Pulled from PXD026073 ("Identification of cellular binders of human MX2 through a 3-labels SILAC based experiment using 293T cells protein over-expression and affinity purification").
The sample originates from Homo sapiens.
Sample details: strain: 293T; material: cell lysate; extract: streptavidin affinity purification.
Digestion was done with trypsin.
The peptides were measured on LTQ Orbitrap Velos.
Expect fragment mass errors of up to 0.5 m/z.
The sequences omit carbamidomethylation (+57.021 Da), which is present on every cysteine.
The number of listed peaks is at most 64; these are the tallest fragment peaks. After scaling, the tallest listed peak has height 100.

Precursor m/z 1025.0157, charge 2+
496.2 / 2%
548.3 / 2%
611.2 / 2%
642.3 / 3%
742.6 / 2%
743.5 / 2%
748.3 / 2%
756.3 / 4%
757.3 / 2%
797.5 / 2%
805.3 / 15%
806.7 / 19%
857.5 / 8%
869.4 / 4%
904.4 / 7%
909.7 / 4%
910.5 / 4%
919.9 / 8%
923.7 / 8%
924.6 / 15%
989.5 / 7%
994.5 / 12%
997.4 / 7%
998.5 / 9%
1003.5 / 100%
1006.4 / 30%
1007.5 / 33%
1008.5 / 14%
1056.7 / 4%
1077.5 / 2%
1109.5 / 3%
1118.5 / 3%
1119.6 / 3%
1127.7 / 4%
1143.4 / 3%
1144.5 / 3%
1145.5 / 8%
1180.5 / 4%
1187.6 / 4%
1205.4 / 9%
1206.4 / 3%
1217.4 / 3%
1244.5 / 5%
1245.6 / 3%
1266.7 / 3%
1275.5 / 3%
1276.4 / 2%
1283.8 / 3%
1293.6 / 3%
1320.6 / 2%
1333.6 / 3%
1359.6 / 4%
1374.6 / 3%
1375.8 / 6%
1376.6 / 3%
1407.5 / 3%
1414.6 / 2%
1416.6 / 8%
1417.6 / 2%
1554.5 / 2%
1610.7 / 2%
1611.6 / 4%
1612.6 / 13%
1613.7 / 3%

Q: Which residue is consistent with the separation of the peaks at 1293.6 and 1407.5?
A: That is a gap of 113.9, so it matches asparagine (N) (residue mass 114.0).

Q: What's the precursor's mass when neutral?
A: (m/z − 1.00728) × 2 = 2048.017 Da.

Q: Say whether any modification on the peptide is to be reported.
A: Yes: a SILAC label on K18.

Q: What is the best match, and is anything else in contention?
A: TSFTPVGDVFELNFMNVK[Label:2H(4)] (99%)

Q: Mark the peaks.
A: {"y14²⁺": 806.7, "b8": 805.3, "y14": 1612.6, "y8": 998.5, "y9": 1145.5, "y15²⁺": 857.5, "y12": 1416.6, "b9": 904.4, "y10": 1244.5, "y6": 756.3, "y11": 1359.6, "y7": 869.4, "b11": 1180.5, "y14 isotope": 1613.7, "y5": 642.3, "y10 isotope": 1245.6, "b13": 1407.5, "b12-H2O": 1275.5, "b12": 1293.6, "y6 isotope": 757.3, "b12-H2O isotope": 1276.4, "y12 isotope": 1417.6}

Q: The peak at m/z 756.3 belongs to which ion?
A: m/z 756.3, ion y6, the last 6 residues (NFMNVK), charge 1+.

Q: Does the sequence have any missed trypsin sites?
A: Missed cleavages: none.

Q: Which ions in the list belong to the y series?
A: y5, y6, y7, y8, y9, y10, y11, y12, y14 and y15.